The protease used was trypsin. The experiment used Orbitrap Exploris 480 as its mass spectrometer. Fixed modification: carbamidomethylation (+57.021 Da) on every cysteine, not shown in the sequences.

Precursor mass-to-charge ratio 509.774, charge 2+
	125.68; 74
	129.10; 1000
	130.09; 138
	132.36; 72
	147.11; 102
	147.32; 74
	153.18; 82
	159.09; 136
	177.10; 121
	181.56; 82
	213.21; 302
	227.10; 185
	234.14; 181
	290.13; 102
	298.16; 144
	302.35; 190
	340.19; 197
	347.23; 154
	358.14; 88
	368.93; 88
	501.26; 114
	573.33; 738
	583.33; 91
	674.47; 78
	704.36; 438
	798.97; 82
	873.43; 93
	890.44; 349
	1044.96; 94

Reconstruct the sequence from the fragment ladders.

Precursor at m/z 509.774 and 2+, hence neutral mass 1017.533 Da.

y series, read from the C-terminus, beginning at water plus a proton (19.018):
y1 147.11: +128.09 = K
y2 234.14: +87.03 = S
y3 347.23: +113.09 = L/I
y5 573.33: +226.10 = maybe E + P; order not shown
y6 704.36: +131.03 = M
y7 890.44: +186.08 = W
Between the last y ion and the whole peptide (MH+): 128.10 = K

Result: KWM<226.10>LSK, incomplete where a mass is shown. L = Leu or Ile.

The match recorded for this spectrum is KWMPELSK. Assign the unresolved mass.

226.10 Da is PE, whose residues add up to 226.095.
Total: 1017.532 Da calculated, 1017.533 Da from the precursor.

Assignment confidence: firm
Labelled peaks:
y1-H2O: 129.10
y1-NH3: 130.09
y1: 147.11
immonium W: 159.09
internal PE: 227.10
y2: 234.14
b2-NH3: 298.16
internal PEL: 340.19
y3: 347.23
internal MPE: 358.14
prec-NH3++: 501.26
y5: 573.33
y6: 704.36
y7-NH3: 873.43
y7: 890.44